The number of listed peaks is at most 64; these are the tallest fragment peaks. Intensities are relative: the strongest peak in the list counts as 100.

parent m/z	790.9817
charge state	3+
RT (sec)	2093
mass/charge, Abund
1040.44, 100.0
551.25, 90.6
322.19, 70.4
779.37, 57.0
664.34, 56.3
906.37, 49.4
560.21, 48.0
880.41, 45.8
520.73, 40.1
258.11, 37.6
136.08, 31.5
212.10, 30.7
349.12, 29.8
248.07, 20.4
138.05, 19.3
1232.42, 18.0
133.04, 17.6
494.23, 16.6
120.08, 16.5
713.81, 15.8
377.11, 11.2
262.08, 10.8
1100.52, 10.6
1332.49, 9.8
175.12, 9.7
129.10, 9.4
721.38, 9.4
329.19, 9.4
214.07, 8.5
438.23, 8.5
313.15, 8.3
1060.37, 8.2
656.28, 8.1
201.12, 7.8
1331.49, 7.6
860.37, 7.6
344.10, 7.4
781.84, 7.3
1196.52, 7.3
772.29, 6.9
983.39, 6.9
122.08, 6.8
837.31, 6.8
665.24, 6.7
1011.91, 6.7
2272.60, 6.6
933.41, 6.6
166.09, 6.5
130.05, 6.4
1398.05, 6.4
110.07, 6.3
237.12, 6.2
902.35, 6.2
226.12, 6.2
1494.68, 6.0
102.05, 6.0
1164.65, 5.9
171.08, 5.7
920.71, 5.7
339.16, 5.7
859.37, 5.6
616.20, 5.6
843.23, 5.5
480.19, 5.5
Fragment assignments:
102.05 → imm. E
120.08 → imm. F
133.04 → imm. C(cam)
175.12 → y1
212.10 → PN internal
248.07 → b2
262.08 → C(cam)T internal
313.15 → TPN internal
322.19 → y2
349.12 → b3
377.11 → C(cam)TD internal
494.23 → y4
520.73 → y9++
551.25 → y5
560.21 → b5
616.20 → PC(cam)END internal
656.28 → y12++
664.34 → y6
779.37 → y7
880.41 → y8
906.37 → y16++
1011.91 → y18++
1040.44 → y9
1060.37 → b9
1196.52 → y11
1232.42 → b11
1331.49 → b12
1332.49 → b12 isotope
Peptide matches: {"SC(cam)TPNPC(cam)ENDGVC(cam)TDIGGDFR": 0.99}
Modified residues: carbamidomethylation on C2, carbamidomethylation on C7 and carbamidomethylation on C13
Elemental formula: C93H143N29O38S3
Share of listed intensity explained: 71%
Neutral mass: 2369.923 Da
Order not fixed by the main ion series: S1-C2, P4-N5, P6-N9, G18-D19

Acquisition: Sample origin: Homo sapiens. Sample conditions: material: urine. For these spectra the fragmentation method was HCD.